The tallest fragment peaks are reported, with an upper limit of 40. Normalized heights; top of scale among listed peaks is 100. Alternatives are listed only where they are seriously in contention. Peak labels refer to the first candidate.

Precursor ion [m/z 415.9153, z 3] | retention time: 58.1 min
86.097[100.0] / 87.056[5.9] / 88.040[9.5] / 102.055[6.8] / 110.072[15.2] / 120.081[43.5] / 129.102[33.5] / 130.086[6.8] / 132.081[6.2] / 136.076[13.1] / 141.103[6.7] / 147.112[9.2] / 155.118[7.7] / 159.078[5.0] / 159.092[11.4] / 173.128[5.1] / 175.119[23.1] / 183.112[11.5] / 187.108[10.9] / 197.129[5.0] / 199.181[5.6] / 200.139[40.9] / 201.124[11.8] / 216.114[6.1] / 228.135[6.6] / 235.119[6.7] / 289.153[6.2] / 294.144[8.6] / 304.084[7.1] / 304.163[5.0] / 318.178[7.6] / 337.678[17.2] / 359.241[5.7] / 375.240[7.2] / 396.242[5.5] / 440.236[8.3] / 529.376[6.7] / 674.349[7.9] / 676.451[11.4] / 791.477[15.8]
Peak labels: [(175.119, "y1 +R"), (676.451, "y5"), (791.477, "y6 +D"), (396.242, "y6^2"), (228.135, "b2 +NI"), (87.056, "a1"), (200.139, "a2"), (86.097, "immonium L/I"), (88.040, "immonium D"), (120.081, "immonium F")]
Best match: NINIDFLIKR
Probability: 99%
Chemical formula: C57H96N16O15
Calculated mass: 1244.7241 Da
Precursor mass error: -0.0 ppm
Observed mass: 1244.724 Da

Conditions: The sample was sourced from Maribacter sp. MAR_2009_72. The sample: strain: MAR_2009_72 (DSM 29384); material: cells; medium: HaHa_100V with 0.3 g/L casamino acids; treatment: galactose; dose: 2 g/L; time: harvest at OD600 0.25. Protein digestion was performed with trypsin. MS2 spectra: HCD, acquired on Q Exactive HF.